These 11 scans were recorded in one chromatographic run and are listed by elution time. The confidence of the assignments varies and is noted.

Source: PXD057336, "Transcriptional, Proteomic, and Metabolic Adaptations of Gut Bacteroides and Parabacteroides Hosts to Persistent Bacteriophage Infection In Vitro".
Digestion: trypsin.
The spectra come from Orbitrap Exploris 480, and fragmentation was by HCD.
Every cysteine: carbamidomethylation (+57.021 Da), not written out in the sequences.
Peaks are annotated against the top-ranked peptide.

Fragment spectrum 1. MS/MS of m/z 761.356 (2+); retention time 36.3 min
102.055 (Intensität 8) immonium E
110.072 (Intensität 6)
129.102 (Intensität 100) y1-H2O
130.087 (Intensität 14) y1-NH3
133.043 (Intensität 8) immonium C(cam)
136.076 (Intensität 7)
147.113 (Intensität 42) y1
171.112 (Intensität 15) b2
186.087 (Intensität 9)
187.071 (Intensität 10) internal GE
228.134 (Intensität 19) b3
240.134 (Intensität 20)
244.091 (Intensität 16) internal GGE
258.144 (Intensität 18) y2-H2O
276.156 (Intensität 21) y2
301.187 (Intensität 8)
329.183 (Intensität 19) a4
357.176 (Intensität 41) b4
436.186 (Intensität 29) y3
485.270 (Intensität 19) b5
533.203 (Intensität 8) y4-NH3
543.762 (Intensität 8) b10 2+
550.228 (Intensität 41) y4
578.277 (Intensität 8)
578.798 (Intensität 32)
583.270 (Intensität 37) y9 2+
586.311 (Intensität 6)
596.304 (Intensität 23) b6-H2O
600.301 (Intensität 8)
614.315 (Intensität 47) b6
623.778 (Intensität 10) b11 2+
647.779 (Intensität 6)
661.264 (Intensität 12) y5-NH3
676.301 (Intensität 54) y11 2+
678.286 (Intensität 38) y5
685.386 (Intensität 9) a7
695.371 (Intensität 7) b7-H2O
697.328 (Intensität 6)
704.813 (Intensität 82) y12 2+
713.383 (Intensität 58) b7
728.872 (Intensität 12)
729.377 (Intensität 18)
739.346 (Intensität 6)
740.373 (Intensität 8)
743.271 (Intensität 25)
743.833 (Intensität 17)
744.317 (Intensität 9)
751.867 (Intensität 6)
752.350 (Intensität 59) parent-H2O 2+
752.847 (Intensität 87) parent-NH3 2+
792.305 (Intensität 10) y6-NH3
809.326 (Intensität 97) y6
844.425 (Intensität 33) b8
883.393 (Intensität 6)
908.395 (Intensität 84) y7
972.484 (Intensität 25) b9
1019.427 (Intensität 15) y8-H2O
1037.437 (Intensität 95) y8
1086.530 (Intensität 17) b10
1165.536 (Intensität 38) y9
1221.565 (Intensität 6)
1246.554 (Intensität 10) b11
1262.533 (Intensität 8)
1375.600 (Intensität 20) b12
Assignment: LGGEKEVMQNCEK (0.99)
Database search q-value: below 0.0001

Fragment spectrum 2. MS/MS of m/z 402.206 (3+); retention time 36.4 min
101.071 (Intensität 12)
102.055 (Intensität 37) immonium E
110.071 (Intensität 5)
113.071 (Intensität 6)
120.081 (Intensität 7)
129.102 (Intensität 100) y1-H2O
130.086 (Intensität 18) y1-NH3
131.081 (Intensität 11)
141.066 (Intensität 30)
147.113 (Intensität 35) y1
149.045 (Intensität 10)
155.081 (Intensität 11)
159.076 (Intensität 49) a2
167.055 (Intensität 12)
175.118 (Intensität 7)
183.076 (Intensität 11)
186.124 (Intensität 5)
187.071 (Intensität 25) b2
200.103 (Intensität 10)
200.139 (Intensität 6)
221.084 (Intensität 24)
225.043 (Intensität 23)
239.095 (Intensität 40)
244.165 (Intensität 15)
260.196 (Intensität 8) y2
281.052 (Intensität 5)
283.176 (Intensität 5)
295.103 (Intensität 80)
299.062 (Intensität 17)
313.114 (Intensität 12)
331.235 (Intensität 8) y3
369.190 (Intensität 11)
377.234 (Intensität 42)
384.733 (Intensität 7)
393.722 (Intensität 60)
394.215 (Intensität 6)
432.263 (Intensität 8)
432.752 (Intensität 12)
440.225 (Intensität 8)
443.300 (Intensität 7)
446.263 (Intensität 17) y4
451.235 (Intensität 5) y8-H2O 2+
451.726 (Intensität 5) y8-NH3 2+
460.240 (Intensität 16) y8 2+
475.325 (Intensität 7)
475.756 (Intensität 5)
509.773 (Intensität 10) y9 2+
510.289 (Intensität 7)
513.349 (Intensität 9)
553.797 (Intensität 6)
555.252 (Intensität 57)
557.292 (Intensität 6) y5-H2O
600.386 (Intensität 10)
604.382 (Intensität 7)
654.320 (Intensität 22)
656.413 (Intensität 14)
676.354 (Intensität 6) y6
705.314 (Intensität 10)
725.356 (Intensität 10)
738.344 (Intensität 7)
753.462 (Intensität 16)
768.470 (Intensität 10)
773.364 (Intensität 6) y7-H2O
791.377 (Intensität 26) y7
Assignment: GEVKDTEDALK (0.99)
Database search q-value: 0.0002

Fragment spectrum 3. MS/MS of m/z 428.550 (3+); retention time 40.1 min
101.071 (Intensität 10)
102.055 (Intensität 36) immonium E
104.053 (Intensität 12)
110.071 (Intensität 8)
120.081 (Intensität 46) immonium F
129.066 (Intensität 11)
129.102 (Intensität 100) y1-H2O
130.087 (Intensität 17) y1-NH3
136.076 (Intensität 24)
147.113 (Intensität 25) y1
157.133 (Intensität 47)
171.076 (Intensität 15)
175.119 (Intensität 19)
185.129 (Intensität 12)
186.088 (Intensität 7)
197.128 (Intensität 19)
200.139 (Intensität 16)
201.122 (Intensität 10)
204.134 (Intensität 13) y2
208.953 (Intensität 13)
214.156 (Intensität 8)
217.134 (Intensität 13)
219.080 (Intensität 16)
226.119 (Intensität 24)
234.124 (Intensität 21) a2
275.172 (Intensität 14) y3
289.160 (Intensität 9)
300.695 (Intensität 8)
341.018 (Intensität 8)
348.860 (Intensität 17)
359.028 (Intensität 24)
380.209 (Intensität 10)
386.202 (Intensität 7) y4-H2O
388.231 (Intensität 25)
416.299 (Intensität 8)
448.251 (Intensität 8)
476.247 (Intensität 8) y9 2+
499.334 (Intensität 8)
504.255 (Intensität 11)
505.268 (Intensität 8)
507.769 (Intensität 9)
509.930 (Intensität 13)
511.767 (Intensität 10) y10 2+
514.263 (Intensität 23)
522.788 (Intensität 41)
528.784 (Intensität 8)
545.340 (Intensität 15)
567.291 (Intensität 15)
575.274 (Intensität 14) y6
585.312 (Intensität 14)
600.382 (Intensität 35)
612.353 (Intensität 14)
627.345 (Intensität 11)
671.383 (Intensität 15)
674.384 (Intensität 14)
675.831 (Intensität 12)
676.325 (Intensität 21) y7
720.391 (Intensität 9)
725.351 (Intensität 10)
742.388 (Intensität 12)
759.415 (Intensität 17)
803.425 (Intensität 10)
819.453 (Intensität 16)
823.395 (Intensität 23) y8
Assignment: NFAKFTGNEAGK (0.99)
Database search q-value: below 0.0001
Likely interfering peptide: ALVREEPNEEELRK (4+, m/z 428.73): b2 185.129, y3 416.299, y4 545.340, y5 674.384, y6 803.425

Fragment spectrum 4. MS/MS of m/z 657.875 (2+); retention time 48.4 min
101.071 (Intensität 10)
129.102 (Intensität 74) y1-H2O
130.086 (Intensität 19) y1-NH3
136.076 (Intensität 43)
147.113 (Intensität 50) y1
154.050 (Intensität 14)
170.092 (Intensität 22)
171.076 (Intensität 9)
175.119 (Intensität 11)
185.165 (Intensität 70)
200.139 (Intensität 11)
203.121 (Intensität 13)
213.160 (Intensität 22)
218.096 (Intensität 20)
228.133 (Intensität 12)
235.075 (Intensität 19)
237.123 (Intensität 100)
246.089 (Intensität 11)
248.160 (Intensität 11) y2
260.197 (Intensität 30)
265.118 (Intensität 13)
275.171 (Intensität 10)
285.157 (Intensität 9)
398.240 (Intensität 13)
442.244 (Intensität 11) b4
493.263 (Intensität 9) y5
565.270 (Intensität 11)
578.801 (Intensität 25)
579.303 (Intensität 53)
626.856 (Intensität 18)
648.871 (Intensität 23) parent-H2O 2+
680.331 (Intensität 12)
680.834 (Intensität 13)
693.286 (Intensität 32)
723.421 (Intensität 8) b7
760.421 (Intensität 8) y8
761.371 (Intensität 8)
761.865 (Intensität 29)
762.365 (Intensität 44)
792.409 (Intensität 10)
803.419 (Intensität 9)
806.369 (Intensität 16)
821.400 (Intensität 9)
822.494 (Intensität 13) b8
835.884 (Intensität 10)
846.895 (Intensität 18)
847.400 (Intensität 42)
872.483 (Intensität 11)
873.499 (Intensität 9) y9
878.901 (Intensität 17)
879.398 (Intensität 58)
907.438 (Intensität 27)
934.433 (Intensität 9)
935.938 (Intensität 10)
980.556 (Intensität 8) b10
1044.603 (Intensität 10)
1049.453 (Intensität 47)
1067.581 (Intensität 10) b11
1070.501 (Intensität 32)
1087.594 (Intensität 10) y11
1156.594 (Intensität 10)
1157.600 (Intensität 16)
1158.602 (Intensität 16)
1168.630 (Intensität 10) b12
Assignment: ARVDLPAVSASTK (0.90)
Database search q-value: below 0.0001

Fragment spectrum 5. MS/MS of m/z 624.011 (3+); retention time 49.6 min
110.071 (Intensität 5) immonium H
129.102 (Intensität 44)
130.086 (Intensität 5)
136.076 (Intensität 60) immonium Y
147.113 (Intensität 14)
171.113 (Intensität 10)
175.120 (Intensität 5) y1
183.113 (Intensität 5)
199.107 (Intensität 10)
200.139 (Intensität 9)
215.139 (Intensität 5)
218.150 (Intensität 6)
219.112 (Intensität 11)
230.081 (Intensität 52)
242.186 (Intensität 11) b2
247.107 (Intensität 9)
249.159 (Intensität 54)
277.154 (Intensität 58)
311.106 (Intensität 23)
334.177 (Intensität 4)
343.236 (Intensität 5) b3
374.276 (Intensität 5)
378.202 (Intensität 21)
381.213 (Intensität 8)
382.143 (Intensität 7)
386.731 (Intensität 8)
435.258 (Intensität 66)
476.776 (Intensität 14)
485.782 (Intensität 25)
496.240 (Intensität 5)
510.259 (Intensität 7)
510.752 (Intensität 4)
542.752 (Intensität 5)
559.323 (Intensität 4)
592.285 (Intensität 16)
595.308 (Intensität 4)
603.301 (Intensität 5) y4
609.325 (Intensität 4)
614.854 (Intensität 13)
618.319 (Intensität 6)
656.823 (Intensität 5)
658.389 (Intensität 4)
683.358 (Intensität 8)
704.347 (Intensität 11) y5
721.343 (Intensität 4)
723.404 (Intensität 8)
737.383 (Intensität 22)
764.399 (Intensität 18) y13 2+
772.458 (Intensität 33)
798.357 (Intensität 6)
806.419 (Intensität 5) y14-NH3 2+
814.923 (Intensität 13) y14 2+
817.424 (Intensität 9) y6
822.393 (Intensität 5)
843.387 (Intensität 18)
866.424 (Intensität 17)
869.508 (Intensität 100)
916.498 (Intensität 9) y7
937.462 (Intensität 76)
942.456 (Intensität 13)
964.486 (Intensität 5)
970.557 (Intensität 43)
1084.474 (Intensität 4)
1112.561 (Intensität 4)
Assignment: LKTPENGTIVITHYQR (0.90)
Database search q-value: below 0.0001
Likely interfering peptide: YM(+15.99)AEGAVEYAK (2+, m/z 624.28): y1 147.113, y2 218.150, b2 311.106, y3 381.213, b3 382.143, y4 510.259, y5 609.325, y7 737.383, y8 866.424, y9 937.462

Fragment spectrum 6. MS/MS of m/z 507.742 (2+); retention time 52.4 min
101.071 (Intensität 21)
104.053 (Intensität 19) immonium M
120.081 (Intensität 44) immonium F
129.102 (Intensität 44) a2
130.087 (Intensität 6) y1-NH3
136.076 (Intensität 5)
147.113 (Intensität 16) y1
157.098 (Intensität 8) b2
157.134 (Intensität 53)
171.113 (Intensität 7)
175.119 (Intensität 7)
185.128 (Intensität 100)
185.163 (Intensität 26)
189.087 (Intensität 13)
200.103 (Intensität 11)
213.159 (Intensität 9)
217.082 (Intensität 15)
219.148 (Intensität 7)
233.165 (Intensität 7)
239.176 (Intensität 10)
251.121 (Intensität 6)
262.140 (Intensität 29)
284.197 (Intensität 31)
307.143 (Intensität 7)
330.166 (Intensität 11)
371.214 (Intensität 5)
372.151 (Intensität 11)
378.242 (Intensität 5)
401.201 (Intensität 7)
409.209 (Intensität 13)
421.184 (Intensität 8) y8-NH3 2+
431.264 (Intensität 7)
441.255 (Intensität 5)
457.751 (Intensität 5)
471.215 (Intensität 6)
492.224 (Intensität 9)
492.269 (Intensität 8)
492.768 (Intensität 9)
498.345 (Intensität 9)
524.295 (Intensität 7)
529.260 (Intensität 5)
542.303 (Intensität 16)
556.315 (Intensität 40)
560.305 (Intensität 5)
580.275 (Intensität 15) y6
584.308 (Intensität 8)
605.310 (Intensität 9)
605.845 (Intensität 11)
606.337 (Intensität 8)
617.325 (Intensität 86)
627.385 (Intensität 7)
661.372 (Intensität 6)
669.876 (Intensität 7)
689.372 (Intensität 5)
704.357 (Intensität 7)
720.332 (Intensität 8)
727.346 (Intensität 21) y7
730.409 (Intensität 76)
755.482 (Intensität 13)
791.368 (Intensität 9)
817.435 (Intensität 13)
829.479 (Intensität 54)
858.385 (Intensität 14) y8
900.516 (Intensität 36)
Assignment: GVMFSSGAMK (0.90)
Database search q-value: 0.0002
Likely interfering peptide: SELAQAQADLANCK (3+, m/z 506.91): b2 217.082, y2 307.143, b3 330.166, b4 401.201, y4 492.224, b5 529.260, y5 605.310, y6 720.332, y7 791.368

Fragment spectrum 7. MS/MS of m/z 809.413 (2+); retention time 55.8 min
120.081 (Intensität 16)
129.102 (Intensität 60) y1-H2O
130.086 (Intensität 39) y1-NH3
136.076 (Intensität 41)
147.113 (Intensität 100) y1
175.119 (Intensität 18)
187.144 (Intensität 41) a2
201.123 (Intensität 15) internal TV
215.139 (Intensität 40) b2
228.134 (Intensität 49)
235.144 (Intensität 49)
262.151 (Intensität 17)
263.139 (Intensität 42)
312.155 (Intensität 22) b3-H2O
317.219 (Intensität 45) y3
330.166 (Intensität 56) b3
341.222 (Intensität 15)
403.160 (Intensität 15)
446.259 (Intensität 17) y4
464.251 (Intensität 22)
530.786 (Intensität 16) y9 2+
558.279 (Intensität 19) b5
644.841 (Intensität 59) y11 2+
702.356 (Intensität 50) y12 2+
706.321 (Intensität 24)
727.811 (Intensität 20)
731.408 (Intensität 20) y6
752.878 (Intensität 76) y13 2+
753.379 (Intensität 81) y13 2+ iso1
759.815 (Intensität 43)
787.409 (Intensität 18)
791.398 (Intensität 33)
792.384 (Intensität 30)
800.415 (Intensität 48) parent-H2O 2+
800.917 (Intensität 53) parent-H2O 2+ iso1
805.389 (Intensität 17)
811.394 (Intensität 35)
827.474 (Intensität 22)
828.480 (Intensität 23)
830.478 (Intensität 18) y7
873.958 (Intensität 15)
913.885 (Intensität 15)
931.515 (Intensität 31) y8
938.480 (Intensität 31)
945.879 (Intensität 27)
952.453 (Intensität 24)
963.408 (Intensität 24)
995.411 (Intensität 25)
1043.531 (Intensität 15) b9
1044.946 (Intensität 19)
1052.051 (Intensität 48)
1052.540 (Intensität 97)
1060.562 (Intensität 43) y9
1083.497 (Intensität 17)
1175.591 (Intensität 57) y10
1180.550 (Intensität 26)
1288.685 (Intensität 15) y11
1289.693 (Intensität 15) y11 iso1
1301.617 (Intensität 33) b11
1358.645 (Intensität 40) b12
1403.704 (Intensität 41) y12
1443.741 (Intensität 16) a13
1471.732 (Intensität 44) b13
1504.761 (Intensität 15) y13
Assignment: ITDLDETVREEGIK (0.90)
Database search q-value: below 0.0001

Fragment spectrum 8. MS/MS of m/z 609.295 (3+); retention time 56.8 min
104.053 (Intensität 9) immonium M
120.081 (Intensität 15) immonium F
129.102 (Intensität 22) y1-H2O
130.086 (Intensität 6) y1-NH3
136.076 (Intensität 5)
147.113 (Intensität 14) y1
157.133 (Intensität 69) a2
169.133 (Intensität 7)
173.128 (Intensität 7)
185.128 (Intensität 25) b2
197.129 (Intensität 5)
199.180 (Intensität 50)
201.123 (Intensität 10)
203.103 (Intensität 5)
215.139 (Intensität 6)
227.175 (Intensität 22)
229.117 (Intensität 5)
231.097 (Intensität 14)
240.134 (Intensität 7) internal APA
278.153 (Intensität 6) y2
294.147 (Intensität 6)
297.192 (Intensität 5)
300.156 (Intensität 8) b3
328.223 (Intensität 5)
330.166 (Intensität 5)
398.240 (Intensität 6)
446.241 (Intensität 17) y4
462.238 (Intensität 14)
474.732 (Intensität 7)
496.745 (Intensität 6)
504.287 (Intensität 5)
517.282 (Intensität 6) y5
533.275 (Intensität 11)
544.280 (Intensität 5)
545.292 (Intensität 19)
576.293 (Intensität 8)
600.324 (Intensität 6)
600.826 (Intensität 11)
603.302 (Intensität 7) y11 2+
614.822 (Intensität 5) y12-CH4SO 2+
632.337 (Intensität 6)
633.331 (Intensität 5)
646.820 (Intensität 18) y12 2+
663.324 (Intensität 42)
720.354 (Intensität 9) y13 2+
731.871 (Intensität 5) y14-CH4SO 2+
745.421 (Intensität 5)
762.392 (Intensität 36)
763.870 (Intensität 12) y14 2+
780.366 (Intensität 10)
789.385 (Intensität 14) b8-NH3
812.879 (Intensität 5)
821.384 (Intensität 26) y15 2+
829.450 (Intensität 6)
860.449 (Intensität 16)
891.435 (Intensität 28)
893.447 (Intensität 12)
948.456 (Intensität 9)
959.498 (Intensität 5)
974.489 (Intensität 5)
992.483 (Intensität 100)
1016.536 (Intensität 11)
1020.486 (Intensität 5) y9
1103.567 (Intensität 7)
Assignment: ALDSFSGKDQM(+15.99)IAPAMK (0.50); else ALDSFSGKDQMIAPAM(+15.99)K (0.40)
Likely interfering peptide: LITEVSCAVAR (2+, m/z 609.83): b2 227.175, b3 328.223, y5 576.293, y6 663.324, y7 762.392, y8 891.435, y9 992.483

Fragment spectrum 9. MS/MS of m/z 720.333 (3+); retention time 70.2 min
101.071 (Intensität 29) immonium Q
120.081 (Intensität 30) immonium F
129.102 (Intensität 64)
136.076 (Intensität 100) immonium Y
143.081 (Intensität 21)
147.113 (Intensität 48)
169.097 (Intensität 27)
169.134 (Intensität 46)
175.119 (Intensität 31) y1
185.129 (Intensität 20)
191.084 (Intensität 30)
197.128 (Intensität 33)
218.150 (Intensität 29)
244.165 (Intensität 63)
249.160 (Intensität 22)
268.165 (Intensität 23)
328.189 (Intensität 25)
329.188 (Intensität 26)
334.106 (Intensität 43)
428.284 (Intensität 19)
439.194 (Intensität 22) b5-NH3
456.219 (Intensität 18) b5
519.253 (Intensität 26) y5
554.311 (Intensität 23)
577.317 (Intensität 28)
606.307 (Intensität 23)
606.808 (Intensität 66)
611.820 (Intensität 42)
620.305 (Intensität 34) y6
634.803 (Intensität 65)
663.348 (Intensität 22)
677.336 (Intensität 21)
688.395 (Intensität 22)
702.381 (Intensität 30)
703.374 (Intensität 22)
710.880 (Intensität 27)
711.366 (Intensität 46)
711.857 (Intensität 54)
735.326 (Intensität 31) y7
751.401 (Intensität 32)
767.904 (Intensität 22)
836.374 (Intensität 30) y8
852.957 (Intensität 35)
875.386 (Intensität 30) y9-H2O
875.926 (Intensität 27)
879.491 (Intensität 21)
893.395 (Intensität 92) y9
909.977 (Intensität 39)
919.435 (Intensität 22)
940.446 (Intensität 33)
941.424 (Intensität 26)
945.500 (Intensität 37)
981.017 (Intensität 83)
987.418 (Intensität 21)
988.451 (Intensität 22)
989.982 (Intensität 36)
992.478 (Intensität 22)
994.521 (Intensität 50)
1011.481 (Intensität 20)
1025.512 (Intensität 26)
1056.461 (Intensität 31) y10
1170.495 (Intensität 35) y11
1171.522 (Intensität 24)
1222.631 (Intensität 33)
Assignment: GGNQVVFSSINYGTDTSAEGR (0.90)
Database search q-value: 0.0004

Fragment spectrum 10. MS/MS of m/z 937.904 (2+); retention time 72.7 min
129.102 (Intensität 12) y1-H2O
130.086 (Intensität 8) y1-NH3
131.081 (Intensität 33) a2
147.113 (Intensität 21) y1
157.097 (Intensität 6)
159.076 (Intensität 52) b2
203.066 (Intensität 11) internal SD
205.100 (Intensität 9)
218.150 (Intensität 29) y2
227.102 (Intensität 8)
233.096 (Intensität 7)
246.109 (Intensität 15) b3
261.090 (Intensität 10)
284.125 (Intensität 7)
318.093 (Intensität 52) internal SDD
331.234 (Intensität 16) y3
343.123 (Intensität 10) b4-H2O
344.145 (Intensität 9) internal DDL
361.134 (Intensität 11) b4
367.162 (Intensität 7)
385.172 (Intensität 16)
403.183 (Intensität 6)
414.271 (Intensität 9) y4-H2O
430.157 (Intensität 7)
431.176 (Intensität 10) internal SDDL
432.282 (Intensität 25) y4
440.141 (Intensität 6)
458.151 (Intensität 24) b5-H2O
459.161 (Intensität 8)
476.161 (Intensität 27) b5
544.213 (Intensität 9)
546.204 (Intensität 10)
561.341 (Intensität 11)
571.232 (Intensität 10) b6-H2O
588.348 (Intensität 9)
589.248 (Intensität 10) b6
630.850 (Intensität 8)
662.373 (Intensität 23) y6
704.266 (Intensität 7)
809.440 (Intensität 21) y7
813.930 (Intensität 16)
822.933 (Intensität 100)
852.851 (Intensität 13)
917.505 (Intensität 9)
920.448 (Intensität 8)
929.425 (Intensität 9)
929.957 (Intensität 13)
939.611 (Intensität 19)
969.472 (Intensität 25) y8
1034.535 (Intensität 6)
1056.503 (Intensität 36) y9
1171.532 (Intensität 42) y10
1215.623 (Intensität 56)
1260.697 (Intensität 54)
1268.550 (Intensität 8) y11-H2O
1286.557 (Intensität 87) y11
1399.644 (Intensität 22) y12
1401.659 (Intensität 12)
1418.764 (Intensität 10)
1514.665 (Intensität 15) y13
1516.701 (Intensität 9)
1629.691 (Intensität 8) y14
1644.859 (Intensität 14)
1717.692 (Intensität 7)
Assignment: SASDDLDDSCFTETLAK (0.99)
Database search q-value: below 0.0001

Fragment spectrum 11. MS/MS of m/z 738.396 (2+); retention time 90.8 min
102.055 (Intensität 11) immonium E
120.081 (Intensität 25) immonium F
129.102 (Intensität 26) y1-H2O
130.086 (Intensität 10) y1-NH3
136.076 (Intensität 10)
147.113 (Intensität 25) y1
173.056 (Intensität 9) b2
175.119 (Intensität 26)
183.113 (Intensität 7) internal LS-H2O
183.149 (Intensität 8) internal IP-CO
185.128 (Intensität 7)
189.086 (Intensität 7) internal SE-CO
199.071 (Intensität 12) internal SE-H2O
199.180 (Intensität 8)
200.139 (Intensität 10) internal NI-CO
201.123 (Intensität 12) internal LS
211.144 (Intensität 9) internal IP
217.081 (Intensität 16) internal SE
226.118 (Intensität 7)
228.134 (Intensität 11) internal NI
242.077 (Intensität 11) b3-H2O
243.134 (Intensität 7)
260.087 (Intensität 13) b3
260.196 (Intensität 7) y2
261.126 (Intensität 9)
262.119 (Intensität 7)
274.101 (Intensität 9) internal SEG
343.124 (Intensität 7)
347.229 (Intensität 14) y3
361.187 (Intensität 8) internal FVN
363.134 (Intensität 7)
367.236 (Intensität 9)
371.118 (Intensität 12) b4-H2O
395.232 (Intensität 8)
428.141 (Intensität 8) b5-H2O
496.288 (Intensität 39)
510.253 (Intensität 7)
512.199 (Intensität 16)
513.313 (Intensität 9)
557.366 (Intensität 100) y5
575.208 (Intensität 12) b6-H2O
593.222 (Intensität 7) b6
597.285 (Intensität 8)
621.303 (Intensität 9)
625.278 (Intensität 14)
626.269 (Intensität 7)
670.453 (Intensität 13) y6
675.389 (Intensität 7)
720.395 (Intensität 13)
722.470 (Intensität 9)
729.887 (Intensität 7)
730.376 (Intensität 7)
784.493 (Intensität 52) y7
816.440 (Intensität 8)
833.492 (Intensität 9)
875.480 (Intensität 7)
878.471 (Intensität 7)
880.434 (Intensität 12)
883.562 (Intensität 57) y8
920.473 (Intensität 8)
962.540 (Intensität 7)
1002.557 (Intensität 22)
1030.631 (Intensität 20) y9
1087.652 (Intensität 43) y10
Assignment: GDSEGFVNIPLSIK (0.90)
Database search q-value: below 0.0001